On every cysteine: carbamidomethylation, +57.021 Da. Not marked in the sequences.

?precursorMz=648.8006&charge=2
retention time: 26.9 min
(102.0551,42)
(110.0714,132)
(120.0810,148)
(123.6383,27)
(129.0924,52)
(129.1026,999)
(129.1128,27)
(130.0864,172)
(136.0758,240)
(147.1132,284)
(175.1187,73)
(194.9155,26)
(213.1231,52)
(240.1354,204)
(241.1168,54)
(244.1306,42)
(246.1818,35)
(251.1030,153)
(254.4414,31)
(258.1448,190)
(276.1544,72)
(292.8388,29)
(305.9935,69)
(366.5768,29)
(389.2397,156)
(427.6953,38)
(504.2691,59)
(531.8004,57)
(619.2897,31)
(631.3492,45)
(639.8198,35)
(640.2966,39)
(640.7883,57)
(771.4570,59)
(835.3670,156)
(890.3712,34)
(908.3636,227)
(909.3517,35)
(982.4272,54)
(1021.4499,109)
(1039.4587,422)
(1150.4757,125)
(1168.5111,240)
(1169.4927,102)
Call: KEGFSEDDIEK
Match probability: 99%
Also possible: n/a
Organism: Clostridioides difficile; Observed mass: 1295.587 Da
Peak labels:
y1-H2O+ 129.1026
y9+ 1039.4587
y1+ 147.1132
y10+ 1168.5111
b8+ 908.3636
b2-H2O+ 240.1354
b2+ 258.1448
y1-NH3+ 130.0864
y7+ 835.3670
y3+ 389.2397
F immonium 120.0810
b10+ 1150.4757
b9+ 1021.4499
y2+ 276.1544
y4+ 504.2691
y8+ 982.4272
b2-NH3+ 241.1168
E immonium 102.0551
prec-NH3++ 640.2966
y5+ 619.2897

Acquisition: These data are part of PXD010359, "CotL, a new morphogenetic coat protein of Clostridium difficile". The origin of the sample is Clostridioides difficile 630. The study characterises CotL, a spore coat protein of Clostridioides difficile needed for assembly of the spore coat and exosporium. Shotgun proteomics of purified spores was used to identify spore proteins. Only one run, from strain 630 spores, is deposited here. Protein digestion was performed with trypsin. Fragmentation was carried out by HCD, with Q Exactive HF as the instrument.